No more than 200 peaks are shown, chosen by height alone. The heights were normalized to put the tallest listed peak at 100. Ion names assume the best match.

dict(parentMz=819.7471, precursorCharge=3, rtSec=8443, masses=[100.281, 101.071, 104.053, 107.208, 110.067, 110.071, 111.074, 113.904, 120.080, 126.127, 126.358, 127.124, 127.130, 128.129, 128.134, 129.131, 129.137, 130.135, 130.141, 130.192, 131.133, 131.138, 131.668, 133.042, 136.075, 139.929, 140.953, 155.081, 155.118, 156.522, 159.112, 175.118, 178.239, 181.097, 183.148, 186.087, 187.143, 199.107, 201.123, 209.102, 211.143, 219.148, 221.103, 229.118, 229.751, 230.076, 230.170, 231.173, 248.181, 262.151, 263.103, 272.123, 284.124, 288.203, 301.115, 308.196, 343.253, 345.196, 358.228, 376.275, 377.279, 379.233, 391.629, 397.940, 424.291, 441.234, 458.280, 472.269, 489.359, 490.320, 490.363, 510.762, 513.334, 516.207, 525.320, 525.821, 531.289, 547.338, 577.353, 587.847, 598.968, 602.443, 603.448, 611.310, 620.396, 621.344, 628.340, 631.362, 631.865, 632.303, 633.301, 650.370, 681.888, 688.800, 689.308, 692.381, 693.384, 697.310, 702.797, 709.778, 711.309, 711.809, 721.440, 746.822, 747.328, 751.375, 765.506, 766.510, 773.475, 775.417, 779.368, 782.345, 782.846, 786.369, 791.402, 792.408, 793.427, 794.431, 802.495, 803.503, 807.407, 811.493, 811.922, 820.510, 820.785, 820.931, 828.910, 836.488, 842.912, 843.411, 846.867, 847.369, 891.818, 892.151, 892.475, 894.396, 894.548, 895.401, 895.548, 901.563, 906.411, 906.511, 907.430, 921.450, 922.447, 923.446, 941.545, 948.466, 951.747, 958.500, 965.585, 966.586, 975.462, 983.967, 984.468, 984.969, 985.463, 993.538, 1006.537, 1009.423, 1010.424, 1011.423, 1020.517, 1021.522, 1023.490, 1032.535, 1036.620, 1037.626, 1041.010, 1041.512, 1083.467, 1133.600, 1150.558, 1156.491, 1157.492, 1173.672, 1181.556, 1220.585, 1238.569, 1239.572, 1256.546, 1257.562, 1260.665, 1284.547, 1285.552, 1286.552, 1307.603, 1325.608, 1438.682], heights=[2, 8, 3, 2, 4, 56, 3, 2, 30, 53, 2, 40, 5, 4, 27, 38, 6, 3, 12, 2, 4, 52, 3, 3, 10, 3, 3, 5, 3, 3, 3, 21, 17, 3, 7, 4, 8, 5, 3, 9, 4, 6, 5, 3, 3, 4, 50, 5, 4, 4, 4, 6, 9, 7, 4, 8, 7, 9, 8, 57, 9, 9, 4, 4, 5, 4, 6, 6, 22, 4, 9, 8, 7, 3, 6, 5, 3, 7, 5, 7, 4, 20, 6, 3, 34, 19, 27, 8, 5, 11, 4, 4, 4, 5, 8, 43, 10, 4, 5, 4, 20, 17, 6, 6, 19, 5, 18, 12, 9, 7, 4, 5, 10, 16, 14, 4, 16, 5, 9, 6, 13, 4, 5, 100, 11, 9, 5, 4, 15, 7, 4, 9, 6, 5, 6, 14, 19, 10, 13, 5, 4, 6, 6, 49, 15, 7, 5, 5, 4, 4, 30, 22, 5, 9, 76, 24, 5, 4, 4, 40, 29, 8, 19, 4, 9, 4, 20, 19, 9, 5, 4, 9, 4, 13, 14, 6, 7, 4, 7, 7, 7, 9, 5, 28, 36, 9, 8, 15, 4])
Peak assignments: 376.275 -> y1; 489.359 -> y2; 602.443 -> y3; 765.506 -> y4; 894.548 -> y5; 965.585 -> y6; 1036.620 -> y7; 1173.672 -> y8; 358.228 -> b1; 472.269 -> b2; 632.303 -> b3; 779.368 -> b4; 894.396 -> b5; 1009.423 -> b6; 1156.491 -> b7; 1284.547 -> b8; 711.309 -> b9^2; 746.822 -> b10^2; 782.345 -> b11^2; 846.867 -> b12^2; 702.797 -> b9-17^2; 751.375 -> a4; 1256.546 -> a8; 272.123 -> int AAE; 101.071 -> imm. Q; 110.071 -> imm. H; 120.080 -> imm. F; 133.042 -> imm. C(cam); 136.075 -> imm. Y; 230.170 -> whole tag; 126.127 -> tag reporter; 127.124 -> tag reporter; 127.130 -> tag reporter; 128.129 -> tag reporter; 128.134 -> tag reporter; 129.131 -> tag reporter; 129.137 -> tag reporter; 130.135 -> tag reporter; 130.141 -> tag reporter; 131.133 -> tag reporter; 131.138 -> tag reporter; 111.074 -> imm. H 13C; 231.173 -> whole tag 13C; 377.279 -> y1 13C; 490.363 -> y2 13C; 603.448 -> y3 13C; 633.301 -> b3 13C; 711.809 -> b9^2 13C; 766.510 -> y4 13C; 895.401 -> b5 13C; 895.548 -> y5 13C; 966.586 -> y6 13C; 1010.424 -> b6 13C; 1011.423 -> b6 13C2; 1037.626 -> y7 13C; 1157.492 -> b7 13C; 1285.552 -> b8 13C; 1286.552 -> b8 13C2
Proposed sequence: [TMT6plex]-QNC[Carbamidomethyl]FDDFQHAAEYLIK[TMT6plex], probability 0.98
Modifications: a TMT 6/10/11-plex tag on the N-terminus, carbamidomethylation on C3 and a TMT 6/10/11-plex tag on K16
Precursor error: -0.2 ppm
Share of listed intensity explained: 46%
Bond coverage: 15 of 15
Source protein: Prolyl endopeptidase (PREP, A0ABI7VX42)
Protein positions: 545-560
Precursor neutral mass: 2456.219 Da
Residues the ladder does not order: none

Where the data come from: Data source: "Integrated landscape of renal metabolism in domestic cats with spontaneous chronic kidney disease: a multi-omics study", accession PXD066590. Taxonomy: Felis catus. Conditions of this sample: material: kidney cortex. Protein cleavage by trypsin. Tandem mass spectra were obtained on Orbitrap Fusion Lumos.